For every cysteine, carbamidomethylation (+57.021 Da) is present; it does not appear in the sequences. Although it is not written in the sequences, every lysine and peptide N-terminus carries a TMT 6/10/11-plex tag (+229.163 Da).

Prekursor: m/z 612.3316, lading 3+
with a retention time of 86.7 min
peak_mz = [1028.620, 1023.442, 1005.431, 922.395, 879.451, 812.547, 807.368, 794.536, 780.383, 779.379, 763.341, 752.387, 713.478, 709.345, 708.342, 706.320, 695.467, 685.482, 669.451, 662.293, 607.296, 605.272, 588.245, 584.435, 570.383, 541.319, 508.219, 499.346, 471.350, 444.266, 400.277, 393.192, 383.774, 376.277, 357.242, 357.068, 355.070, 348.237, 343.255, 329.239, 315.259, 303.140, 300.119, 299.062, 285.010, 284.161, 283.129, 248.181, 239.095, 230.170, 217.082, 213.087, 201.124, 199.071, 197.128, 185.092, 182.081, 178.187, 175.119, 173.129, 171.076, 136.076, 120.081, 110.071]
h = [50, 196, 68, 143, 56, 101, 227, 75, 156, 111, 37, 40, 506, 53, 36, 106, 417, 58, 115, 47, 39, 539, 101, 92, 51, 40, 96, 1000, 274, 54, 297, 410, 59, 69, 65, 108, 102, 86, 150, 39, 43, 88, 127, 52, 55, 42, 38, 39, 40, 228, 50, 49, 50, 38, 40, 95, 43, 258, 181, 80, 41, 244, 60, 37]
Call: LGVLTVTDTTPDSMR (99%)
Modified residues: only the fixed ones
Elemental formula: C75[13C]4H136N19[15N]O27S
Theoretical neutral mass: 1833.9709 Da
Precursor mass error: +1.1 ppm
Intensity explained: 71%
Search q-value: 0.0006
Neutral mass: 1833.973 Da
Order taken from the database: L4-T5, S13-M14
Peak assignments:
- 175.119: y1
- 393.192: y3
- 508.219: y4
- 605.272: y5
- 303.140: y5++
- 706.320: y6
- 807.368: y7
- 922.395: y8
- 1023.442: y9
- 343.255: b1
- 400.277: b2
- 499.346: b3
- 713.478: b5
- 812.547: b6
- 1028.620: b8
- 588.245: y5-NH3
- 1005.431: y9-H2O
- 695.467: b5-H2O
- 794.536: b6-H2O
- 315.259: a1
- 471.350: a3
- 685.482: a5
- 173.129: int(TV-CO)
- 185.092: int(PD-CO)
- 199.071: int(TD-H2O)
- 201.124: int(TV)
- 213.087: int(PD)
- 217.082: int(TD)
- 300.119: int(PDS)
- 230.170: tag ion

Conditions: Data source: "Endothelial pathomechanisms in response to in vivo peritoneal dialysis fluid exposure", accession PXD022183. The analysed material came from Homo sapiens. Enzyme used for proteolysis: trypsin. The mass spectrometer used was Q Exactive, with HCD as the fragmentation method.